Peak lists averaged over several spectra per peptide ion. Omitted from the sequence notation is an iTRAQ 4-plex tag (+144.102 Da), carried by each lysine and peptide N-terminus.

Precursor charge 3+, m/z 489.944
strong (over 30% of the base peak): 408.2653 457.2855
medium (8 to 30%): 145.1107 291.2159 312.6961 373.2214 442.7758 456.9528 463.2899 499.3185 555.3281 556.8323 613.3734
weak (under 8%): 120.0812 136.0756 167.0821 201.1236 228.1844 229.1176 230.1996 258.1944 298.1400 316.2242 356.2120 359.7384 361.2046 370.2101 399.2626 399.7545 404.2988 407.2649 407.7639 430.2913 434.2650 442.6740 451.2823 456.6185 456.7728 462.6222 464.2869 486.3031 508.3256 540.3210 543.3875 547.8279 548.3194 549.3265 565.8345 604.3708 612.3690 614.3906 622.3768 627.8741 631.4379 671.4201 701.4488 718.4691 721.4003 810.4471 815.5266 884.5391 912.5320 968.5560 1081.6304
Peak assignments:
* 291.2159 = y1
* 631.4379 = y4
* 316.2242 = y4²⁺
* 718.4691 = y5
* 359.7384 = y5²⁺
* 815.5266 = y6
* 408.2653 = y6²⁺
* 258.1944 = b1
* 373.2214 = b2
* 486.3031 = b3
* 430.2913 = y2-NH3
* 701.4488 = y5-NH3
* 399.2626 = y6-H2O²⁺
* 399.7545 = y6-NH3²⁺
* 884.5391 = y7-H3PO4
* 442.7758 = y7-H3PO4²⁺
* 499.3185 = y8-H3PO4²⁺
* 556.8323 = y9-H3PO4²⁺
* 555.3281 = b4-H3PO4
* 810.4471 = b7-H3PO4
* 540.3210 = b9-H3PO4²⁺
* 230.1996 = a1
* 457.2855 = p-H3PO4³⁺
* 201.1236 = DI-CO internal
* 229.1176 = DI internal
* 145.1107 = whole tag
Candidate: IDIS[Phospho]PSALRK, 99%
PTMs: phosphorylation on S4
Monoisotopic mass: 1466.8102 Da
Intensity explained: 64%
Bonds covered: 7 of 9
Source protein: Bcl-2-associated transcription factor 1 (Bclaf1, Q8K019)
Position in protein: 653-662
Taxon: Mus musculus
Stretches of unproven order: A7-R9

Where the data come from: Origin (species): Mus musculus. The peptide ions were fragmented by HCD.